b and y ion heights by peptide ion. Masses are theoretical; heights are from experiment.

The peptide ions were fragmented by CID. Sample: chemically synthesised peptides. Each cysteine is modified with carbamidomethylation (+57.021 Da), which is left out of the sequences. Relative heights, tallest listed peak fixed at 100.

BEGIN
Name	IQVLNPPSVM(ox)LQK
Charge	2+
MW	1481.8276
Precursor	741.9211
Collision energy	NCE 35
# Mass	RA [%]	Ion
242.1499	4.4	b2
275.1714	0.7	y2
341.2183	13.4	b3
361.1993	1.4	y6²⁺
388.2554	2.9	y3
454.3024	7.1	b4
458.2520	3.9	y8²⁺
515.2735	1.4	y9²⁺
535.2908	6.5	y4
568.3453	27.2	b5
621.3497	5.1	y11²⁺
634.3593	6.2	y5
665.3981	5.5	b6
685.3790	61.0	y12²⁺
721.3913	4.8	y6
762.4509	2.2	b7
818.4440	8.3	y7
849.4828	1.9	b8
915.4968	100.0	y8
948.5513	5.1	b9
1029.5398	24.2	y9
1095.5867	2.3	b10
1142.6238	11.6	y10
1208.6708	1.9	b11
1241.6923	5.8	y11
1336.7294	5.8	b12
1369.7509	1.0	y12
END

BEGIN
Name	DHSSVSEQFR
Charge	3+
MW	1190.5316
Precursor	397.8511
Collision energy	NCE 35
# Mass	RA [%]	Ion
175.1190	13.8	y1
214.0822	1.0	b4²⁺
225.6266	7.4	y3²⁺
253.0931	3.1	b2
263.6164	6.1	b5²⁺
290.1479	13.7	y4²⁺
307.1324	27.1	b6²⁺
322.1874	36.9	y2
333.6639	100.0	y5²⁺
371.6537	45.6	b7²⁺
426.7141	7.9	y7²⁺
427.1572	16.7	b4
435.6830	23.8	b8²⁺
450.2459	66.2	y3
470.2302	2.7	y8²⁺
509.2173	16.1	b9²⁺
526.2256	56.9	b5
538.7596	3.8	y9²⁺
579.2885	25.3	y4
613.2576	14.0	b6
666.3206	21.9	y5
742.3002	4.2	b7
765.3890	0.1	y6
852.4210	0.1	y7
870.3588	0.7	b8
END

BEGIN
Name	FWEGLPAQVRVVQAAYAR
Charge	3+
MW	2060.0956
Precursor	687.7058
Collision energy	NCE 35
# Mass	RA [%]	Ion
205.1133	0.1	y3²⁺
246.1561	0.2	y2
276.1505	0.3	y5²⁺
334.1550	19.0	b2
340.1797	0.2	y6²⁺
409.2194	0.4	y3
439.2481	0.1	y8²⁺
463.1976	7.8	b3
480.2565	0.9	y4
517.2987	2.1	y9²⁺
520.2191	2.4	b4
551.2936	1.4	y5
566.8329	2.4	y10²⁺
592.8142	0.5	b10²⁺
630.8622	2.6	y11²⁺
633.3031	18.1	b5
642.3484	2.4	b11²⁺
679.3522	14.5	y6
691.8826	0.2	b12²⁺
714.9072	100.0	y13²⁺
730.3559	1.0	b6
755.9119	0.7	b13²⁺
771.4492	7.5	y14²⁺
778.4206	0.8	y7
791.4304	1.4	b14²⁺
801.3930	5.8	b7
826.9490	0.9	b15²⁺
877.4890	0.9	y8
908.4807	0.9	b16²⁺
929.4516	3.0	b8
1028.5200	0.3	b9
1033.5901	0.3	y9
1132.6586	0.2	y10
1260.7172	0.2	y11
1283.6896	0.1	b11
END

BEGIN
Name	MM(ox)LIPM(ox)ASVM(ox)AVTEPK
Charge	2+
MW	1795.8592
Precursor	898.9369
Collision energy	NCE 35
# Mass	RA [%]	Ion
279.0832	4.9	b2
373.2082	3.9	y3
392.1672	21.4	b3
445.7362	0.6	y8²⁺
474.2558	4.6	y4
489.2522	2.0	y9²⁺
505.2513	17.3	b4
573.3243	2.5	y5
598.2885	4.2	y11²⁺
602.3041	3.0	b5
644.3614	4.8	y6
703.3569	7.3	y13²⁺
749.3395	9.0	b6
791.3968	5.6	y7
820.3766	6.1	b7
833.4166	8.4	y15²⁺
890.4652	25.2	y8
907.4086	0.4	b8
977.4972	11.2	y9
1006.4770	3.7	b9
1048.5343	3.1	y10
1153.5125	2.4	b10
1195.5697	3.2	y11
1224.5496	2.1	b11
1292.6224	100.0	y12
1323.6179	1.6	b12
1405.7065	6.1	y13
1424.6656	14.0	b13
1518.7906	2.6	y14
1553.7083	6.7	b14
1650.7610	1.8	b15
END

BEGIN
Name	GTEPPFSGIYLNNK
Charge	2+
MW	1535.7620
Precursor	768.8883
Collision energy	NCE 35
# Mass	RA [%]	Ion
261.1557	7.1	y2
288.1190	3.9	b3
375.1987	31.7	y3
385.1718	2.8	b4
411.2294	0.7	y7²⁺
482.2245	2.4	b5
488.2827	38.8	y4
528.2797	2.2	y9²⁺
576.8060	26.1	y10²⁺
625.3324	20.9	y11²⁺
629.2930	32.2	b6
651.3461	100.0	y5
689.8537	45.7	y12²⁺
716.3250	50.3	b7
740.3776	2.8	y13²⁺
764.4301	0.3	y6
773.3464	1.1	b8
821.4516	87.9	y7
886.4305	55.0	b9
908.4836	63.6	y8
1049.4939	24.0	b10
1055.5520	9.4	y9
1152.6047	57.7	y10
1162.5779	28.1	b11
1249.6576	91.2	y11
1276.6208	10.4	b12
1378.7002	3.0	y12
1390.6637	4.9	b13
END

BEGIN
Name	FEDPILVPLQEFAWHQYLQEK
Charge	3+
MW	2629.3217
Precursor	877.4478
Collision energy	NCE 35
# Mass	RA [%]	Ion
259.1526	0.1	y4²⁺
276.1554	0.2	y2
277.1183	4.6	b2
392.1452	10.9	b3
404.2140	0.3	y3
473.2431	0.9	y7²⁺
489.1980	1.9	b4
517.2980	0.7	y4
566.2827	0.7	y8²⁺
601.8013	0.6	y9²⁺
602.2820	4.2	b5
675.3355	1.5	y10²⁺
680.3614	1.1	y5
715.3661	11.4	b6
739.8568	1.5	y11²⁺
803.8860	1.6	y12²⁺
808.4199	1.6	y6
814.4345	17.6	b7
860.4281	7.2	y13²⁺
908.9545	78.4	y14²⁺
911.9618	0.6	b15²⁺
945.4789	1.7	y7
958.4887	52.9	y15²⁺
1015.0307	38.3	y16²⁺
1024.5714	1.2	b9
1057.5227	0.2	b17²⁺
1071.5728	12.1	y17²⁺
1114.0648	0.9	b18²⁺
1120.0991	100.0	y18²⁺
1131.5582	1.6	y8
1152.6299	0.4	b10
1177.6127	78.4	y19²⁺
1178.0940	78.4	b19²⁺
1202.5953	1.0	y9
1242.1339	1.6	y20²⁺
1242.6154	2.5	b20²⁺
1281.6725	0.8	b11
1349.6637	0.5	y10
1428.7410	0.3	b12
1478.7063	0.4	y11
1499.7781	0.1	b13
1606.7649	0.5	y12
1816.9017	0.7	y14
END

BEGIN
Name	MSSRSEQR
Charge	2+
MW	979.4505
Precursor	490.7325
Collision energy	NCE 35
# Mass	RA [%]	Ion
175.1190	23.1	y1
219.0798	2.4	b2
260.1297	2.0	y4²⁺
275.1261	3.1	b5²⁺
303.1775	100.0	y2
306.1118	1.6	b3
338.1803	2.0	y5²⁺
339.6474	3.3	b6²⁺
381.6963	6.8	y6²⁺
403.6767	8.4	b7²⁺
432.2201	10.1	y3
462.2129	25.5	b4
519.2521	16.2	y4
549.2449	4.1	b5
675.3533	3.5	y5
678.2875	98.7	b6
762.3853	1.0	y6
806.3461	21.0	b7
849.4173	0.6	y7
END

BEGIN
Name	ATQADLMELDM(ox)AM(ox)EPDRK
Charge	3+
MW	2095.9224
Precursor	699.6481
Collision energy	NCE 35
# Mass	RA [%]	Ion
258.1505	0.6	y4²⁺
301.1506	1.8	b3
303.2139	3.5	y2
322.6718	1.7	y5²⁺
372.1878	4.3	b4
396.1895	2.9	y6²⁺
418.2408	0.3	y3
431.7080	1.4	y7²⁺
487.2147	2.9	b5
505.2257	5.5	y8²⁺
515.2936	2.2	y4
562.7392	3.4	y9²⁺
600.2988	4.3	b6
619.2812	7.0	y10²⁺
644.3362	1.1	y5
683.8025	10.4	y11²⁺
731.3392	3.0	b7
749.3228	13.5	y12²⁺
791.3716	1.0	y6
805.8648	16.1	y13²⁺
860.3818	1.9	b8
862.4088	0.7	y7
863.3782	43.7	y14²⁺
898.8968	100.0	y15²⁺
962.9261	91.1	y16²⁺
973.4659	0.7	b9
975.9157	1.3	b17²⁺
1009.4442	1.4	y8
1013.4500	1.3	y17²⁺
1088.4928	0.4	b10
1235.5282	0.3	b11
1306.5653	0.1	b12
1453.6007	0.3	b13
1582.6433	0.2	b14
END

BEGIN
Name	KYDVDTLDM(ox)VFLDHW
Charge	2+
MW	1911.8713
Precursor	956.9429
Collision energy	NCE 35
# Mass	RA [%]	Ion
292.1656	3.3	b2
342.1561	23.1	y2
407.1925	13.4	b3
418.2134	0.2	b7²⁺
457.1830	15.3	y3
482.2233	1.0	y7²⁺
506.2609	14.3	b4
549.2446	1.1	b9²⁺
570.2671	22.7	y4
596.2788	0.4	y9²⁺
598.7788	0.6	b10²⁺
621.2878	52.2	b5
672.3130	1.8	b11²⁺
704.3161	6.3	y11²⁺
717.3355	50.3	y5
722.3356	9.9	b6
728.8550	1.2	b12²⁺
786.3685	1.4	b13²⁺
811.3638	1.2	y13²⁺
816.4039	16.5	y6
835.4196	37.2	b7
854.8980	100.0	b14²⁺
892.8954	12.9	y14²⁺
950.4465	2.1	b8
963.4393	20.3	y7
1078.4662	50.1	y8
1097.4819	10.8	b9
1191.5503	23.7	y9
1196.5504	37.5	b10
1292.5980	67.9	y10
1343.6188	38.5	b11
1407.6249	48.3	y11
1456.7029	28.0	b12
1506.6934	19.8	y12
1571.7297	53.8	b13
1621.7203	23.3	y13
1708.7887	1.5	b14
1784.7836	13.2	y14
END